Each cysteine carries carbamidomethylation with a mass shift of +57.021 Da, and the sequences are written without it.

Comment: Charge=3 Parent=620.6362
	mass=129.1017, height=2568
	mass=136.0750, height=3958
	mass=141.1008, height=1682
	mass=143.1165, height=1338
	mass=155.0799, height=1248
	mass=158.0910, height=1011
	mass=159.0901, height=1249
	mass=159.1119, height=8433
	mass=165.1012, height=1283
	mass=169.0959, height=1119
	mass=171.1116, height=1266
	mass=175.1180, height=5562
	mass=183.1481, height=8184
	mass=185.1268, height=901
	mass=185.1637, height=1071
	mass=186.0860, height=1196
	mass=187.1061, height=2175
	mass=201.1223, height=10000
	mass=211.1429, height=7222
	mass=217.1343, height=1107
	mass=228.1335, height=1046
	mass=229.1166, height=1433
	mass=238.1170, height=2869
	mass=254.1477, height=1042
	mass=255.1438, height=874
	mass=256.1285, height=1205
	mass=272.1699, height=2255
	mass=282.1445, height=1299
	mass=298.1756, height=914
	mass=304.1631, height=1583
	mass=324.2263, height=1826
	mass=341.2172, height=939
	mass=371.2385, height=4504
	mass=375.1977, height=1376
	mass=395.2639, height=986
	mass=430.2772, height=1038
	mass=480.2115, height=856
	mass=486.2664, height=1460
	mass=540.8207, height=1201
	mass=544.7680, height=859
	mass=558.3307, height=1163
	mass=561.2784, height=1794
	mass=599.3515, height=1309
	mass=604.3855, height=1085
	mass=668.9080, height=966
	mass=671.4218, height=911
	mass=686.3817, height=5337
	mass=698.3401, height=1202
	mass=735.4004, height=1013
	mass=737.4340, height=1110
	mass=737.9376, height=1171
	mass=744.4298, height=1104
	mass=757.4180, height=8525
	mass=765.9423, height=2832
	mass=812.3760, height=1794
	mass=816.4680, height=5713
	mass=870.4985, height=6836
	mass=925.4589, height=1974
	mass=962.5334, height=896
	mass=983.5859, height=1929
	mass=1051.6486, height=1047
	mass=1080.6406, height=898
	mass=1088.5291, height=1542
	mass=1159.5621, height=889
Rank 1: SVQGLDTAYLNHWAER, 0.99
Modifications: none
Calculated mass: 1858.8962 Da
Species: Nitrospira moscoviensis
Measured neutral mass: 1858.887 Da
Order not shown by the fragments: S1-V2, Q3-T7
Fragment matches:
Y immonium	136.08
y1-NH3	158.09
W immonium	159.09
a2	159.11
b2-H2O	169.10
y1	175.12
b2	187.11
y2	304.16
y3	375.20
y8 2+	544.77
y4	561.28
y5	698.34
y6	812.38
y7	925.46
y8	1088.53
y9	1159.56

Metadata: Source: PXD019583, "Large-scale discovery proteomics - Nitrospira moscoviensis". Sampled organism(s): Nitrospira moscoviensis. The protease here was trypsin. MS used: Q Exactive.